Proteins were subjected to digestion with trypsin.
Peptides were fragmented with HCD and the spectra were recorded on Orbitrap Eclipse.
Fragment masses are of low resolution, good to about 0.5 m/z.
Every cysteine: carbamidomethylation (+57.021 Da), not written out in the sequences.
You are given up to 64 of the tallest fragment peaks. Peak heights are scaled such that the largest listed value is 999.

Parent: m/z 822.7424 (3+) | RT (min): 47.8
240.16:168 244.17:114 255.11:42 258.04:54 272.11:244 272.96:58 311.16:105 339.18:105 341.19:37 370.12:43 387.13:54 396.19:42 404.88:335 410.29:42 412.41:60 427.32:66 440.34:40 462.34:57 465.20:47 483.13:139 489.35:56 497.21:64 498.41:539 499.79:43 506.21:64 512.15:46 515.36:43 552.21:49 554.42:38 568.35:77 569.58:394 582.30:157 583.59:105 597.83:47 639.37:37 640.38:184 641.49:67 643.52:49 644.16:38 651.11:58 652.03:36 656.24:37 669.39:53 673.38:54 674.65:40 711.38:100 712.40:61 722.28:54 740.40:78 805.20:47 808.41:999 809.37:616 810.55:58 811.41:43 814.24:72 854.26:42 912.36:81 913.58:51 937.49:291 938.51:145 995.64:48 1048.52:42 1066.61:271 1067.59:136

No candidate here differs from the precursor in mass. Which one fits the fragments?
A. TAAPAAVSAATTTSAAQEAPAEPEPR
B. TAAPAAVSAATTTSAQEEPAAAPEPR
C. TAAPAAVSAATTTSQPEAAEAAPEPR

B. Compare the matched b and y ions: 13 for A, 19 for B and 13 for C.

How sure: 99%
Peak assignments: {"244.17": "b3", "255.11": "y2-NH3", "272.11": "y2", "341.19": "b4", "404.88": "y8++", "483.13": "b6", "498.41": "y4", "582.30": "b7", "597.83": "y11++", "640.38": "y6", "641.49": "y6 M+1", "669.39": "b8", "711.38": "y7", "740.40": "b9", "808.41": "y8", "809.37": "y8 M+1", "912.36": "b11", "937.49": "y9", "938.51": "y9 M+1", "1048.52": "y10-H2O", "1066.61": "y10", "1067.59": "y10 M+1"}